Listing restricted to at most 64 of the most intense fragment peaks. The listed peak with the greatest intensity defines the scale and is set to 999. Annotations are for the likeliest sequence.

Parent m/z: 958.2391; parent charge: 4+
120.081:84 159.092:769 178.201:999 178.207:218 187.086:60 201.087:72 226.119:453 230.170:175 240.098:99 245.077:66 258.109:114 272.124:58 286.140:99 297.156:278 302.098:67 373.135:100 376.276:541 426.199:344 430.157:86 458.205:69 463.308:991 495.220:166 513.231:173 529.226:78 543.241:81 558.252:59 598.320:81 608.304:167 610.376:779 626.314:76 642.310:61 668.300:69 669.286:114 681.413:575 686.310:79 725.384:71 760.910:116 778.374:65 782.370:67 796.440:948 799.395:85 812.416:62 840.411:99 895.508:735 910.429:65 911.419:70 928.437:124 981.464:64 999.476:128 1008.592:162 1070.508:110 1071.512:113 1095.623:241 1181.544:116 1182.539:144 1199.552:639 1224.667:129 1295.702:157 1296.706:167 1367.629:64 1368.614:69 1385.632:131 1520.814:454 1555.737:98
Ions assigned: 376.276 is y1 | 463.308 is y2 | 610.376 is y3 | 681.413 is y4 | 796.440 is y5 | 895.508 is y6 | 1008.592 is y7 | 1095.623 is y8 | 1224.667 is y9 | 1295.702 is y10 | 1520.814 is y12 | 760.910 is y12(2+) | 558.252 is b6 | 686.310 is b7 | 799.395 is b8 | 928.437 is b9 | 999.476 is b10 | 1070.508 is b11 | 1199.552 is b12 | 1385.632 is b13 | 1555.737 is b15 | 668.300 is b7-H2O | 669.286 is b7-NH3 | 782.370 is b8-NH3 | 910.429 is b9-H2O | 911.419 is b9-NH3 | 981.464 is b10-H2O | 1181.544 is b12-H2O | 1367.629 is b13-H2O | 1368.614 is b13-NH3 | 201.087 is int. EA | 226.119 is int. PQ | 240.098 is int. EQ-H2O | 245.077 is int. DE | 258.109 is int. EQ | 272.124 is int. EAA | 286.140 is int. LGD | 297.156 is int. PQA | 302.098 is int. GDE | 373.135 is int. DEQ | 426.199 is int. PQAE | 430.157 is int. GDEQ | 458.205 is int. AAEW | 513.231 is int. PQAES | 626.314 is int. PQAESI | 120.081 is imm(F) | 159.092 is imm(W) | 230.170 is whole tag | 1071.512 is b11 isotope | 1182.539 is b12-H2O isotope | 1296.706 is y10 isotope
Potential peptides:
1) LGGDNTQLEAAEWLGLLGDEQVPQAESIVDAFSK(+229.16) | 99%
Formula: C166[13C]4H266N41[15N]O58 | Precursor error: +0.3 ppm | Share of listed intensity explained: 84% | Bonds covered: 20 of 33 | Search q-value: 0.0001 | Protein's organism: Mus musculus

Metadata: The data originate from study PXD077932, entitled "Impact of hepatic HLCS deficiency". The sample originates from Mus musculus. Conditions of this sample: run type: fraction series; material: liver; genotype: Hlcs floxed; time: 24 h fasted; tmt mix: eGFP-injected control and iCre-injected Hlcs liver knockout; fraction: 1. Protease: trypsin. How were the spectra acquired? On Orbitrap Fusion Lumos, using HCD.